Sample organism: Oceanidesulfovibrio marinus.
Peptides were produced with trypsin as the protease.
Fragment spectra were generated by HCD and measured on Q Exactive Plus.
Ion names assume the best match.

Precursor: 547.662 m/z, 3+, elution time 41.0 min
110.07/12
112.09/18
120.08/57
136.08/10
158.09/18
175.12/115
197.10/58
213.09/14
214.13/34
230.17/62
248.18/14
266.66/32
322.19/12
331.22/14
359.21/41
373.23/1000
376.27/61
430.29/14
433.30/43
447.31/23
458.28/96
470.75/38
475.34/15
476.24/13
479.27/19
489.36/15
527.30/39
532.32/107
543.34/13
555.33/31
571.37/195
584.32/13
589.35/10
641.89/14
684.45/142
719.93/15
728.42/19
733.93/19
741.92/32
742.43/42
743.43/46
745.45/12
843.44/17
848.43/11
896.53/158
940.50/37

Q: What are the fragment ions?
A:
112.09 immonium R-NH3
120.08 immonium F
158.09 y1-NH3
175.12 y1
213.09 internal PD
214.13 internal GR
230.17 cleaved tag
266.66 y4++
322.19 y2
331.22 a1
359.21 b1
373.23 y6++
430.29 a2
458.28 b2
470.75 y8-NH3++
479.27 y8++
527.30 y9-NH3++
532.32 y4
555.33 b8++
571.37 b3
641.89 y11++
684.45 b4
728.42 y6-NH3
733.93 b11++
745.45 y6
843.44 y7-NH3
896.53 b6
940.50 y8-NH3

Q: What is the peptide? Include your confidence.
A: (tmt)-EVLLPDGRPIFR (prob. 0.99)

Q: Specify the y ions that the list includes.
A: y1, y2, y4, y6, y8 and y11.

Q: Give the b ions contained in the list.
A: b1, b2, b3, b4, b6, b8 and b11.